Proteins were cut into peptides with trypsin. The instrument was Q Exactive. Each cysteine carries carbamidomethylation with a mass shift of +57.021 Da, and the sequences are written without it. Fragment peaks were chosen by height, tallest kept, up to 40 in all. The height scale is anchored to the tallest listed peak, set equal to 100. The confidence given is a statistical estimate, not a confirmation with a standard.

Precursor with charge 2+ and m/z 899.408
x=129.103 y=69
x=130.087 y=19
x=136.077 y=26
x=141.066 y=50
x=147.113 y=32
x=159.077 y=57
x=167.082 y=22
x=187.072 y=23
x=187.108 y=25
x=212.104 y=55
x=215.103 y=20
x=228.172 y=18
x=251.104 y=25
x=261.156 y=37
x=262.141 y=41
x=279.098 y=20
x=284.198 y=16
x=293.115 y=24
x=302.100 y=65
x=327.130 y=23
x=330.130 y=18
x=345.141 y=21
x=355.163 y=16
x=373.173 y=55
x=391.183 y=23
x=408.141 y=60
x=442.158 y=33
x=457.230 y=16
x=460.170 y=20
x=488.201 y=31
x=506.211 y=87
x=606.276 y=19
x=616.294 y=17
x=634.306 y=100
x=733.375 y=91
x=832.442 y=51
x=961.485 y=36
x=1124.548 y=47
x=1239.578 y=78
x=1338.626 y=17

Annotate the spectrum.
  129.103 y1-H2O
  130.087 y1-NH3
  136.077 Y immonium
  141.066 b2-H2O
  147.113 y1
  159.077 b2
  187.072 internal AD
  187.108 internal DV-CO
  212.104 b3-H2O
  215.103 internal DV
  228.172 internal VK
  251.104 internal DY-CO
  262.141 y2
  279.098 internal DY
  293.115 internal YE
  302.100 internal ADD
  327.130 b4-H2O
  330.130 internal DDV
  345.141 b4
  373.173 y3-H2O
  391.183 y3
  408.141 internal DYE
  442.158 b5-H2O
  460.170 b5
  488.201 y4-H2O
  506.211 y4
  616.294 y5-H2O
  634.306 y5
  733.375 y6
  832.442 y7
  961.485 y8
  1124.548 y9
  1239.578 y10

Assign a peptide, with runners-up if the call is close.
GTADDVDYEVVKDEDK
Confidence: confident
Alternative assignments: -